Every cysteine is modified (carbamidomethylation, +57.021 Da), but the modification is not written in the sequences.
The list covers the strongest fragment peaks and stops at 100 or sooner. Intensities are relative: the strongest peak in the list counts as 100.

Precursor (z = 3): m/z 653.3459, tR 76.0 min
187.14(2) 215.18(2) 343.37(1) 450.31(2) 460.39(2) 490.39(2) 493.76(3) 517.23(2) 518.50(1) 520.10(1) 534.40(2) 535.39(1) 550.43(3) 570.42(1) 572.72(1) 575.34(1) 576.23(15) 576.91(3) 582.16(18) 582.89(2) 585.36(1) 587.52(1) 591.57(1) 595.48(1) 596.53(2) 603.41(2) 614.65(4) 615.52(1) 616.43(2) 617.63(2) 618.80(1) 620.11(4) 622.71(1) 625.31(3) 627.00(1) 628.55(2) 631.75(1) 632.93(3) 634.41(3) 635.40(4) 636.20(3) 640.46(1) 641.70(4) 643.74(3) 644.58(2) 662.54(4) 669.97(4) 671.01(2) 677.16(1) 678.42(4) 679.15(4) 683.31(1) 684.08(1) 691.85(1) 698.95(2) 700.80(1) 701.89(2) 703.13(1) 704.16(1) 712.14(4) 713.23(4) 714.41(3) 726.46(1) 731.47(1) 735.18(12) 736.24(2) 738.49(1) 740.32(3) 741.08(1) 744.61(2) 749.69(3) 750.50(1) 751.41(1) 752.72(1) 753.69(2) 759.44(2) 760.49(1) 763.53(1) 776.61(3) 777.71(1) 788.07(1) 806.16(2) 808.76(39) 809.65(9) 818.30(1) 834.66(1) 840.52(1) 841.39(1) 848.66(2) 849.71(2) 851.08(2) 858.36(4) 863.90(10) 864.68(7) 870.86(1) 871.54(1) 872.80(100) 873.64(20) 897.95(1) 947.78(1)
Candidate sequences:
* TLQFIQQLSHDLMQQK (99%)
Mods: none
Molecular formula: C86H140N24O26S
Calculated monoisotopic mass: 1957.0091 Da
Error: +3.4 ppm
Share of listed intensity explained: 51%
Cleavages seen: 6 of 15
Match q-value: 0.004
Source protein: Zinc finger ZZ-type and EF-hand domain-containing protein 1 (Zzef1, Q5SSH7)
Position in protein: 735-750
Stretches of unproven order: T1-L2, S9-K16
Peak labels:
- 215.18: b(2)
- 493.76: y(8)(2+)
- 517.23: y(4)-NH3
- 550.43: y(9)(2+)
- 576.23: y(14)-H2O(3+)
- 582.16: y(14)(3+)
- 678.42: y(11)(2+)
- 735.18: y(12)(2+)
- 808.76: y(13)(2+)
- 863.90: y(14)-NH3(2+) or y(14)-H2O(2+)
- 872.80: y(14)(2+)

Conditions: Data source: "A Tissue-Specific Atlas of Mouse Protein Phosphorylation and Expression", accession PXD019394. The sample was obtained from Mus musculus. Experimental condition: run type: fraction series; material: brain; extract: whole proteome, in-gel tryptic digest; fraction: 2. Proteolysis was carried out with trypsin. Which instrument and fragmentation? LTQ Orbitrap and CID. Fragment m/z values are accurate only to about 0.5.